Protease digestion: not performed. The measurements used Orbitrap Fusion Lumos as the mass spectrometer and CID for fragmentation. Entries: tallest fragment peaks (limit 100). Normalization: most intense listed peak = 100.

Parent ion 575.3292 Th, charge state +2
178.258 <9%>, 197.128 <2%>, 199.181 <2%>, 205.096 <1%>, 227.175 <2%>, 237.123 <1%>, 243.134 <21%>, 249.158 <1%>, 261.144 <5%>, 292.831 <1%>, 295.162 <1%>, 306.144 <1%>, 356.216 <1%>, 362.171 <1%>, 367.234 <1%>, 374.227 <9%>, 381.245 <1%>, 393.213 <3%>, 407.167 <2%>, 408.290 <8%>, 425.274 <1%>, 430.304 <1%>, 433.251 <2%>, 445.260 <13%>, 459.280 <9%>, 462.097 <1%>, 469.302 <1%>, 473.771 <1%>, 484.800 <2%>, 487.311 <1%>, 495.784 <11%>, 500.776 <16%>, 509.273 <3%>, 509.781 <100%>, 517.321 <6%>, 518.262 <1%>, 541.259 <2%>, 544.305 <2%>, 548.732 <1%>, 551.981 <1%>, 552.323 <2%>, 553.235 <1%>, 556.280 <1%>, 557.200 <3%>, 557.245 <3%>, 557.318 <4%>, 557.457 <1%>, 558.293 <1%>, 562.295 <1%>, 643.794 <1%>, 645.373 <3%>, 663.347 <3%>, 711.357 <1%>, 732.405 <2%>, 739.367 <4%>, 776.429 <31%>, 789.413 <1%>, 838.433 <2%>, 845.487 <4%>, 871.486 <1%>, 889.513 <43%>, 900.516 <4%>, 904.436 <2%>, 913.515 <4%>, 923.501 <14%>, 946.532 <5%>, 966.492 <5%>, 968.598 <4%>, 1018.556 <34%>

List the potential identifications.
  RYLETILEI (prob. 99%)

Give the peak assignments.
199.18 int IL-CO
227.18 int IL
243.13 y2-H2O
261.14 y2
356.22 y3-H2O
374.23 y3
433.25 b3
445.26 b7 2+
469.30 y4-H2O
487.31 y4
500.78 b8-H2O 2+
509.78 b8 2+
562.30 b4
663.35 b5
776.43 b6
889.51 b7
1018.56 b8

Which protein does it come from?
Baculoviral IAP repeat-containing protein 1 (NAIP, Q13075), residues 591 to 599.

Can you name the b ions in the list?
b3, b4, b5, b6, b7 and b8.

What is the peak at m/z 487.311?
m/z 487.311 is assigned as y4, that is, the last 4 residues (ILEI), charge 1+.

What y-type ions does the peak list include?
y2, y3 and y4.